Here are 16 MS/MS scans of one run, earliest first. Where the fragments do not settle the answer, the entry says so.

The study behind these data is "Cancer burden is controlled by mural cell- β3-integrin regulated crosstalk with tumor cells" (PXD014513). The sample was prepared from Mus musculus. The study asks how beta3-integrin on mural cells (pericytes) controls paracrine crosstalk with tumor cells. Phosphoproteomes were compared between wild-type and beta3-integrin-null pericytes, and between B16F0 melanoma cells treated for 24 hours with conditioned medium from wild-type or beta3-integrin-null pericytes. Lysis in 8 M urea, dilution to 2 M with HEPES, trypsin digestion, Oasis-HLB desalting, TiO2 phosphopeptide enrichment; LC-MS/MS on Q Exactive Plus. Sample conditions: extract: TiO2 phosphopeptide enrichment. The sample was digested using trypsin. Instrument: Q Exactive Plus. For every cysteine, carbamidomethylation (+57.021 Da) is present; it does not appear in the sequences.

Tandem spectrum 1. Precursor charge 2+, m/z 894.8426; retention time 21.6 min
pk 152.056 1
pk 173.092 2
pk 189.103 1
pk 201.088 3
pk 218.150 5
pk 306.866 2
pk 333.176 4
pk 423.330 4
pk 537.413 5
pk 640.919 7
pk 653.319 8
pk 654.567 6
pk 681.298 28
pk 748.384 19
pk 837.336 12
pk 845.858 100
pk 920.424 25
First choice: AEEGGES(+79.97)EGDASEKDAK - 90%
Theoretical neutral mass: 1787.6735 Da | Error: -1.6 ppm
Ions assigned:
pk 152.056 1 <?>
pk 173.092 2 <a2>
pk 189.103 1 <?>
pk 201.088 3 <b2>
pk 218.150 5 <y2>
pk 306.866 2 <?>
pk 333.176 4 <y3>
pk 423.330 4 <?>
pk 537.413 5 <?>
pk 640.919 7 <?>
pk 653.319 8 <?>
pk 654.567 6 <?>
pk 681.298 28 <y14-H3PO4(2+)>
pk 748.384 19 <y7>
pk 837.336 12 <?>
pk 845.858 100 <p-H3PO4(2+)>
pk 920.424 25 <y9>

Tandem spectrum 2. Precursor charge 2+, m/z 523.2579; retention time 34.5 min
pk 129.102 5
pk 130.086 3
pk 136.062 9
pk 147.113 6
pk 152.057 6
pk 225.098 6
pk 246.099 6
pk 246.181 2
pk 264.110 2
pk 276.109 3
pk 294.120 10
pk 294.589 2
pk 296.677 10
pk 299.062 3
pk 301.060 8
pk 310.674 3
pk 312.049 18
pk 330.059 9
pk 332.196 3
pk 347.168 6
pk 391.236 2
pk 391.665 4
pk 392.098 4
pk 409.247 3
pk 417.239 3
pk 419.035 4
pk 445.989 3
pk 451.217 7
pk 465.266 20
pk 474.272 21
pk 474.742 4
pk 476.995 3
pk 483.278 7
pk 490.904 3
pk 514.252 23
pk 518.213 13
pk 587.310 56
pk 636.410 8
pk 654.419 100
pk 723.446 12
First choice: HSS(+79.97)PPLTVK - 95%
Theoretical neutral mass: 1044.5005 Da | Error: +0.7 ppm
Ions assigned:
pk 129.102 5 <y1-H2O>
pk 130.086 3 <y1-NH3>
pk 136.062 9 <?>
pk 147.113 6 <y1>
pk 152.057 6 <?>
pk 225.098 6 <b2>
pk 246.099 6 <?>
pk 246.181 2 <y2>
pk 264.110 2 <?>
pk 276.109 3 <?>
pk 294.120 10 <b3-H3PO4>
pk 294.589 2 <?>
pk 296.677 10 <?>
pk 299.062 3 <?>
pk 301.060 8 <?>
pk 310.674 3 <?>
pk 312.049 18 <?>
pk 330.059 9 <?>
pk 332.196 3 <?>
pk 347.168 6 <?>
pk 391.236 2 <?>
pk 391.665 4 <b7-H2O(2+)>
pk 392.098 4 <b3>
pk 409.247 3 <internal PPLT>
pk 417.239 3 <?>
pk 419.035 4 <?>
pk 445.989 3 <?>
pk 451.217 7 <?>
pk 465.266 20 <?>
pk 474.272 21 <p-H3PO4(2+)>
pk 474.742 4 <?>
pk 476.995 3 <?>
pk 483.278 7 <?>
pk 490.904 3 <?>
pk 514.252 23 <p-H2O(2+)>
pk 518.213 13 <?>
pk 587.310 56 <?>
pk 636.410 8 <y6-H2O>
pk 654.419 100 <y6>
pk 723.446 12 <y7-H3PO4>

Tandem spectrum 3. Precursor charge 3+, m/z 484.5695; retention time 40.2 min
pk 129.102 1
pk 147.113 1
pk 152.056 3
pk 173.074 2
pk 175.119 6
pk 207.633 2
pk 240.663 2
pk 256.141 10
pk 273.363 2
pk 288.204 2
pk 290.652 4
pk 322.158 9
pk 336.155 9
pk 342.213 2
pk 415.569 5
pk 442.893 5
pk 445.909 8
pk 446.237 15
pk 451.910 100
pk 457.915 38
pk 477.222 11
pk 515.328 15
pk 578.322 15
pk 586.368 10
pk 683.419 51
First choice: RRES(+79.97)CPANILR - 99%
Theoretical neutral mass: 1450.6864 Da | Error: +0.2 ppm
Ions assigned:
pk 129.102 1 <?>
pk 147.113 1 <?>
pk 152.056 3 <?>
pk 173.074 2 <?>
pk 175.119 6 <y1>
pk 207.633 2 <?>
pk 240.663 2 <?>
pk 256.141 10 <b4-H3PO4(2+)>
pk 273.363 2 <?>
pk 288.204 2 <y2>
pk 290.652 4 <?>
pk 322.158 9 <?>
pk 336.155 9 <b5-H3PO4(2+)>
pk 342.213 2 <y6(2+)>
pk 415.569 5 <?>
pk 442.893 5 <?>
pk 445.909 8 <?>
pk 446.237 15 <?>
pk 451.910 100 <p-H3PO4(3+)>
pk 457.915 38 <?>
pk 477.222 11 <b8-H3PO4(2+)>
pk 515.328 15 <y4>
pk 578.322 15 <?>
pk 586.368 10 <y5>
pk 683.419 51 <y6>

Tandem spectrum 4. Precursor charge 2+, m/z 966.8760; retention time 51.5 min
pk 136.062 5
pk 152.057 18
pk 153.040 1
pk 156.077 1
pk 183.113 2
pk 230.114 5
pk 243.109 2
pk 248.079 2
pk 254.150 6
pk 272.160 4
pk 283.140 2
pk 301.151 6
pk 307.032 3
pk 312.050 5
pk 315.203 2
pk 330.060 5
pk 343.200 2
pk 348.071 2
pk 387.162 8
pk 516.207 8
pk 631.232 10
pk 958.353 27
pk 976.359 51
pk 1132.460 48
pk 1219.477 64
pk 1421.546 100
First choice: ISAAASDSGVES(+79.97)FDEGSSH - 95%
Theoretical neutral mass: 1931.7422 Da | Error: -2.5 ppm
Ions assigned:
pk 136.062 5 <?>
pk 152.057 18 <?>
pk 153.040 1 <?>
pk 156.077 1 <y1>
pk 183.113 2 <b2-H2O>
pk 230.114 5 <internal SAA>
pk 243.109 2 <y2>
pk 248.079 2 <?>
pk 254.150 6 <b3-H2O>
pk 272.160 4 <b3>
pk 283.140 2 <?>
pk 301.151 6 <internal SAAA>
pk 307.032 3 <?>
pk 312.050 5 <?>
pk 315.203 2 <a4>
pk 330.060 5 <?>
pk 343.200 2 <b4>
pk 348.071 2 <?>
pk 387.162 8 <y4>
pk 516.207 8 <y5>
pk 631.232 10 <y6>
pk 958.353 27 <?>
pk 976.359 51 <y9-H3PO4>
pk 1132.460 48 <y11-H3PO4>
pk 1219.477 64 <y12-H3PO4>
pk 1421.546 100 <y14-H3PO4>

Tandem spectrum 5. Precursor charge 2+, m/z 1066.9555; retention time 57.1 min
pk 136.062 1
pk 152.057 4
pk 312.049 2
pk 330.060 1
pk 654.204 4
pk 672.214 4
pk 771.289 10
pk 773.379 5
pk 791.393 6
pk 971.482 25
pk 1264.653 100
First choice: AADS(+79.97)DDDVPPVPTPSDGGVNK - 60%
Ions assigned:
pk 136.062 1 <?>
pk 152.057 4 <?>
pk 312.049 2 <?>
pk 330.060 1 <?>
pk 654.204 4 <?>
pk 672.214 4 <b7-H3PO4>
pk 771.289 10 <b8-H3PO4>
pk 773.379 5 <y8>
pk 791.393 6 <?>
pk 971.482 25 <y10>
pk 1264.653 100 <y13>

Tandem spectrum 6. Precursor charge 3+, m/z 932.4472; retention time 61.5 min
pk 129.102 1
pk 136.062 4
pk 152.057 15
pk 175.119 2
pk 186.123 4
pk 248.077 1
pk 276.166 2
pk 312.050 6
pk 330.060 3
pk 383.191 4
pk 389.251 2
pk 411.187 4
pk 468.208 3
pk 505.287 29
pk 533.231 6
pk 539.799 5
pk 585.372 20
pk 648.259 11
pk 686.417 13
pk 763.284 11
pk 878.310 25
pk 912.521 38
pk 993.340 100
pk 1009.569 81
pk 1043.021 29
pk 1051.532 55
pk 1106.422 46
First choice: (-17.03)-QDAIGKPPPSSTSAGNQS(+79.97)PPETPVLTR - 75%
Ions assigned:
pk 129.102 1 <?>
pk 136.062 4 <?>
pk 152.057 15 <?>
pk 175.119 2 <y1>
pk 186.123 4 <y3-H2O(2+)>
pk 248.077 1 <?>
pk 276.166 2 <y2>
pk 312.050 6 <?>
pk 330.060 3 <?>
pk 383.191 4 <a4>
pk 389.251 2 <y3>
pk 411.187 4 <b4>
pk 468.208 3 <b5>
pk 505.287 29 <y9(2+)>
pk 533.231 6 <?>
pk 539.799 5 <y10-H3PO4(2+)>
pk 585.372 20 <y5>
pk 648.259 11 <?>
pk 686.417 13 <y6>
pk 763.284 11 <?>
pk 878.310 25 <?>
pk 912.521 38 <y8>
pk 993.340 100 <?>
pk 1009.569 81 <y9>
pk 1043.021 29 <?>
pk 1051.532 55 <y21-H3PO4(2+)>
pk 1106.422 46 <?>

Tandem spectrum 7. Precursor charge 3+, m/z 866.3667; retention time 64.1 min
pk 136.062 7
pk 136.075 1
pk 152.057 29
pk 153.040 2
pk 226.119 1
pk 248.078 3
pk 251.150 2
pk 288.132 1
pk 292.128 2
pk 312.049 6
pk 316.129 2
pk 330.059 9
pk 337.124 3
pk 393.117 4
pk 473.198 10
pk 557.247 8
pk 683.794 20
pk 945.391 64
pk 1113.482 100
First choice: EWYQSTIPQS(+79.97)PSPAPDDQEEGR - 40%; else EWYQSTIPQSPS(+79.97)PAPDDQEEGR - 15%
Ions assigned (top candidate):
pk 136.062 7 <?>
pk 136.075 1 <Imm-Y>
pk 152.057 29 <?>
pk 153.040 2 <?>
pk 226.119 1 <internal PQ>
pk 248.078 3 <?>
pk 251.150 2 <?>
pk 288.132 1 <a2>
pk 292.128 2 <internal YQ>
pk 312.049 6 <?>
pk 316.129 2 <b2>
pk 330.059 9 <?>
pk 337.124 3 <?>
pk 393.117 4 <internal PQS(+79.97)>
pk 473.198 10 <y8(2+)>
pk 557.247 8 <y10(2+)>
pk 683.794 20 <y13-H3PO4(2+)>
pk 945.391 64 <y8>
pk 1113.482 100 <y10>

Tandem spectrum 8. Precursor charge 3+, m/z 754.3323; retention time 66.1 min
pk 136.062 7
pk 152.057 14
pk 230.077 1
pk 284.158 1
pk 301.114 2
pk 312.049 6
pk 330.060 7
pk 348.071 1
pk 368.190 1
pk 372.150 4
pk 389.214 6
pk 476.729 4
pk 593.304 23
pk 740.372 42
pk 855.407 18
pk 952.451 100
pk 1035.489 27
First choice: IGGDAATTVNNNT(+79.97)PDFGFGGQK - 60%; else IGGDAAT(+79.97)TVNNNTPDFGFGGQK - 15%; else IGGDAATT(+79.97)VNNNTPDFGFGGQK - 15%
Ions assigned (top candidate):
pk 136.062 7 <?>
pk 152.057 14 <?>
pk 230.077 1 <internal GGD>
pk 284.158 1 <?>
pk 301.114 2 <internal GGDA>
pk 312.049 6 <?>
pk 330.060 7 <?>
pk 348.071 1 <?>
pk 368.190 1 <?>
pk 372.150 4 <?>
pk 389.214 6 <y4>
pk 476.729 4 <y9(2+)>
pk 593.304 23 <y6>
pk 740.372 42 <y7>
pk 855.407 18 <y8>
pk 952.451 100 <y9>
pk 1035.489 27 <y10-H3PO4>

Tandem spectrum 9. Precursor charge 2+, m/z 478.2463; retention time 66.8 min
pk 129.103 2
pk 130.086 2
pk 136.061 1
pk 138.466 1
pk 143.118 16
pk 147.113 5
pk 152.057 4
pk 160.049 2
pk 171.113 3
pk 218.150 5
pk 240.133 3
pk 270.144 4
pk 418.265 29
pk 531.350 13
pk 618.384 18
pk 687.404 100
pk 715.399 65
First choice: GLS(+79.97)SLSLAK - 98%
Theoretical neutral mass: 954.4787 Da | Error: -0.7 ppm
Ions assigned:
pk 129.103 2 <y1-H2O>
pk 130.086 2 <y1-NH3>
pk 136.061 1 <?>
pk 138.466 1 <?>
pk 143.118 16 <a2>
pk 147.113 5 <y1>
pk 152.057 4 <?>
pk 160.049 2 <?>
pk 171.113 3 <b2>
pk 218.150 5 <y2>
pk 240.133 3 <b3-H3PO4>
pk 270.144 4 <?>
pk 418.265 29 <y4>
pk 531.350 13 <y5>
pk 618.384 18 <y6>
pk 687.404 100 <y7-H3PO4>
pk 715.399 65 <?>

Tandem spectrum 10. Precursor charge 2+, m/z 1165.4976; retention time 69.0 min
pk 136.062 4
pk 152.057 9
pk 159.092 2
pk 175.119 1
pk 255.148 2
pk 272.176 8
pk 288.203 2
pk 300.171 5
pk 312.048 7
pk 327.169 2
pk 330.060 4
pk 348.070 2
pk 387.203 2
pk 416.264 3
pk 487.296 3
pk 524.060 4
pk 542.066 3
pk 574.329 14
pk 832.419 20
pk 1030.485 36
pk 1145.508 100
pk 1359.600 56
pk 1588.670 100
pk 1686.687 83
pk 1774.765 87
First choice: WLSASVNDDVDT(+79.97)DEESAQLR - 99%
Theoretical neutral mass: 2328.9747 Da | Error: +2.5 ppm
Ions assigned:
pk 136.062 4 <?>
pk 152.057 9 <?>
pk 159.092 2 <Imm-W>
pk 175.119 1 <y1>
pk 255.148 2 <?>
pk 272.176 8 <a2>
pk 288.203 2 <y2>
pk 300.171 5 <b2>
pk 312.048 7 <?>
pk 327.169 2 <?>
pk 330.060 4 <?>
pk 348.070 2 <?>
pk 387.203 2 <b3>
pk 416.264 3 <y3>
pk 487.296 3 <y4>
pk 524.060 4 <?>
pk 542.066 3 <?>
pk 574.329 14 <y5>
pk 832.419 20 <y7>
pk 1030.485 36 <y9-H3PO4>
pk 1145.508 100 <y10-H3PO4>
pk 1359.600 56 <y12-H3PO4>
pk 1588.670 100 <y14-H3PO4>
pk 1686.687 83 <?>
pk 1774.765 87 <y16-H3PO4>

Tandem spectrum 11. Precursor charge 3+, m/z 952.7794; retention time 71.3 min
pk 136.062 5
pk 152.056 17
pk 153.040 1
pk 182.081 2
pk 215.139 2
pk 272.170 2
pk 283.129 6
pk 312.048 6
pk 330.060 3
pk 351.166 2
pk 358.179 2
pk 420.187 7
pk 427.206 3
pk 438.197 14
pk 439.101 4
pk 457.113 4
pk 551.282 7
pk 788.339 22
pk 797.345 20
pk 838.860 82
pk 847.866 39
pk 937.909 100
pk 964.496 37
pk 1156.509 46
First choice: RSNS(+79.97)SGNLHMSGLTATPTPPSSSIITY - 30%; else RSNSSGNLHMS(+79.97)GLTATPTPPSSSIITY - 20%; else RSNSS(+79.97)GNLHMSGLTATPTPPSSSIITY - 15%; else RSNSSGNLHMSGLT(+79.97)ATPTPPSSSIITY - 10%
Ions assigned (top candidate):
pk 136.062 5 <?>
pk 152.056 17 <?>
pk 153.040 1 <?>
pk 182.081 2 <y1>
pk 215.139 2 <internal LT>
pk 272.170 2 <?>
pk 283.129 6 <y2>
pk 312.048 6 <?>
pk 330.060 3 <?>
pk 351.166 2 <?>
pk 358.179 2 <b3>
pk 420.187 7 <?>
pk 427.206 3 <b4-H3PO4>
pk 438.197 14 <?>
pk 439.101 4 <?>
pk 457.113 4 <?>
pk 551.282 7 <?>
pk 788.339 22 <b15-H2O(2+)>
pk 797.345 20 <b15(2+)>
pk 838.860 82 <b16-H2O(2+)>
pk 847.866 39 <b16(2+)>
pk 937.909 100 <b18-H2O(2+)>
pk 964.496 37 <y9>
pk 1156.509 46 <?>

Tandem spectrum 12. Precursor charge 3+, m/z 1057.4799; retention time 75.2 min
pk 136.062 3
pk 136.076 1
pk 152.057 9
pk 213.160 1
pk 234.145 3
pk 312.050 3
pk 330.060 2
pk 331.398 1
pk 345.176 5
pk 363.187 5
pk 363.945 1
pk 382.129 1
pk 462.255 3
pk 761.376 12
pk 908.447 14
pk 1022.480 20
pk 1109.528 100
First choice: VITNQYNS(+79.97)PTGLYSSENISNFNNAVESK - 50%; else VITNQYNSPTGLYSS(+79.97)ENISNFNNAVESK - 10%; else VITNQYNSPTGLYS(+79.97)SENISNFNNAVESK - 10%; else VIT(+79.97)NQYNSPTGLYSSENISNFNNAVESK - 5%
Ions assigned (top candidate):
pk 136.062 3 <?>
pk 136.076 1 <Imm-Y>
pk 152.057 9 <?>
pk 213.160 1 <b2>
pk 234.145 3 <y2>
pk 312.050 3 <?>
pk 330.060 2 <?>
pk 331.398 1 <?>
pk 345.176 5 <y3-H2O>
pk 363.187 5 <y3>
pk 363.945 1 <?>
pk 382.129 1 <?>
pk 462.255 3 <y4>
pk 761.376 12 <y7>
pk 908.447 14 <y8>
pk 1022.480 20 <y9>
pk 1109.528 100 <y10>

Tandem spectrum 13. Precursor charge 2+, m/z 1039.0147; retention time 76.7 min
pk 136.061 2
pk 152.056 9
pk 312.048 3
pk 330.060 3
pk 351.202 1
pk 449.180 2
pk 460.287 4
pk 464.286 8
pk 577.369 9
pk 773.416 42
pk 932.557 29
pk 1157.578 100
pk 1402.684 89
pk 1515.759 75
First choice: AS(+79.97)PLLLSSAPATDPTDAITR - 90%
Theoretical neutral mass: 2076.0140 Da | Error: +0.4 ppm
Ions assigned:
pk 136.061 2 <?>
pk 152.056 9 <?>
pk 312.048 3 <?>
pk 330.060 3 <?>
pk 351.202 1 <b4-H3PO4>
pk 449.180 2 <b4>
pk 460.287 4 <y4>
pk 464.286 8 <b5-H3PO4>
pk 577.369 9 <b6-H3PO4>
pk 773.416 42 <y7>
pk 932.557 29 <?>
pk 1157.578 100 <y11>
pk 1402.684 89 <y14>
pk 1515.759 75 <y15>

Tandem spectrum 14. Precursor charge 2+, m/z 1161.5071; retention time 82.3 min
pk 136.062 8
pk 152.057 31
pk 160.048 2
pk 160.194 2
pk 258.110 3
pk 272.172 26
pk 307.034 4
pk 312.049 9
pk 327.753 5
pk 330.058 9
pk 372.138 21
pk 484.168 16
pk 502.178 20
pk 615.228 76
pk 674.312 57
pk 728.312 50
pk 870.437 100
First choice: (+42.01)-AEEQDLSEVELS(+79.97)PVGSEEPR - 90%
Theoretical neutral mass: 2320.9948 Da | Error: +2.1 ppm
Ions assigned:
pk 136.062 8 <?>
pk 152.057 31 <?>
pk 160.048 2 <?>
pk 160.194 2 <?>
pk 258.110 3 <internal EQ>
pk 272.172 26 <y2>
pk 307.034 4 <?>
pk 312.049 9 <?>
pk 327.753 5 <?>
pk 330.058 9 <?>
pk 372.138 21 <b3>
pk 484.168 16 <?>
pk 502.178 20 <internal EEQD>
pk 615.228 76 <b5>
pk 674.312 57 <y6>
pk 728.312 50 <b6>
pk 870.437 100 <y8>

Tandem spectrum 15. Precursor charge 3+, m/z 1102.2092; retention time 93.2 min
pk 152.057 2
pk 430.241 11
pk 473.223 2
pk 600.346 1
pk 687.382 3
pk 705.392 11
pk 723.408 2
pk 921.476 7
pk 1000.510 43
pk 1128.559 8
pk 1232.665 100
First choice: VSTS(+79.97)PVGLPSIDPSGNSPSAAAPLTSFSGIPGTR - 25%; else VSTSPVGLPSIDPSGNS(+79.97)PSAAAPLTSFSGIPGTR - 15%; else VS(+79.97)TSPVGLPSIDPSGNSPSAAAPLTSFSGIPGTR - 5%
Ions assigned (top candidate):
pk 152.057 2 <?>
pk 430.241 11 <y4>
pk 473.223 2 <?>
pk 600.346 1 <y6>
pk 687.382 3 <y7>
pk 705.392 11 <?>
pk 723.408 2 <b8-H3PO4>
pk 921.476 7 <y9>
pk 1000.510 43 <?>
pk 1128.559 8 <?>
pk 1232.665 100 <y12>

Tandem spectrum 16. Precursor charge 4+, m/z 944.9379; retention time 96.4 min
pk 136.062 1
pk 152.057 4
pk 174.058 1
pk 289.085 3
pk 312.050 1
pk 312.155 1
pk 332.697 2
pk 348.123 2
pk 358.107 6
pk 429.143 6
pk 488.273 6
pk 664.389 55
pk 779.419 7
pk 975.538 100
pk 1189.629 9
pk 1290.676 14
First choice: (+42.01)-MDS(+79.97)ASQDINLNSPNKGVLSDFMTDVPVDPGVVHR - 55%; else (+42.01)-MDSASQDINLNS(+79.97)PNKGVLSDFMTDVPVDPGVVHR - 20%; else (+42.01)-MDSASQDINLNSPNKGVLS(+79.97)DFMTDVPVDPGVVHR - 5%
Ions assigned (top candidate):
pk 136.062 1 <?>
pk 152.057 4 <?>
pk 174.058 1 <b1>
pk 289.085 3 <b2>
pk 312.050 1 <?>
pk 312.155 1 <internal DVP>
pk 332.697 2 <y6(2+)>
pk 348.123 2 <internal MTD>
pk 358.107 6 <b3-H3PO4>
pk 429.143 6 <b4-H3PO4>
pk 488.273 6 <y9(2+)>
pk 664.389 55 <y6>
pk 779.419 7 <y7>
pk 975.538 100 <y9>
pk 1189.629 9 <y11>
pk 1290.676 14 <y12>